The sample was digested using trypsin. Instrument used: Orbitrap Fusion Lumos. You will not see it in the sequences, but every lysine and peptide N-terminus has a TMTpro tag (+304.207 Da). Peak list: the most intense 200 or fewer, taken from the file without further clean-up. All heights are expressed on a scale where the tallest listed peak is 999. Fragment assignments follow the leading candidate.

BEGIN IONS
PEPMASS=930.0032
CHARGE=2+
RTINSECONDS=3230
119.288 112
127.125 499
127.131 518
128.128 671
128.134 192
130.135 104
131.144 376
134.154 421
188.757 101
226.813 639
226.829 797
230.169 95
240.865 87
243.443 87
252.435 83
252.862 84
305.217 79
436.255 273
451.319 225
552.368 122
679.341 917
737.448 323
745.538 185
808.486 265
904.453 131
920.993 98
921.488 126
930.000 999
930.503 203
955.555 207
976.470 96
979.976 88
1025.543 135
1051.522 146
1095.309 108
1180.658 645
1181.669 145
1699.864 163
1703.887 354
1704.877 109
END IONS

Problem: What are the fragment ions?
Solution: 451.319 -> y1+ +K, 552.368 -> y2+ +T, 737.448 -> y4+ +GQ, 808.486 -> y5+ +A, 955.555 -> y6+ +F, 1180.658 -> y8+ +PQ, 436.255 -> b1+ +M, 679.341 -> b3+ +QD, 904.453 -> b5+ +PQ, 1051.522 -> b6+ +F, 920.993 -> p-H2O++, 921.488 -> p-NH3++, 930.000 -> p++, 305.217 -> intact tag, 127.125 -> tag reporter, 127.131 -> tag reporter, 128.128 -> tag reporter, 128.134 -> tag reporter, 130.135 -> tag reporter, 131.144 -> tag reporter, 134.154 -> tag reporter, 930.503 -> p++ isotope, 1181.669 -> y8+ isotope

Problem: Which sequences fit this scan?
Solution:
  MQDPQFAGQTK (very high)

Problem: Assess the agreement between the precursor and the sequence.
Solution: The expected m/z is 930.0025, making the error +0.8 ppm.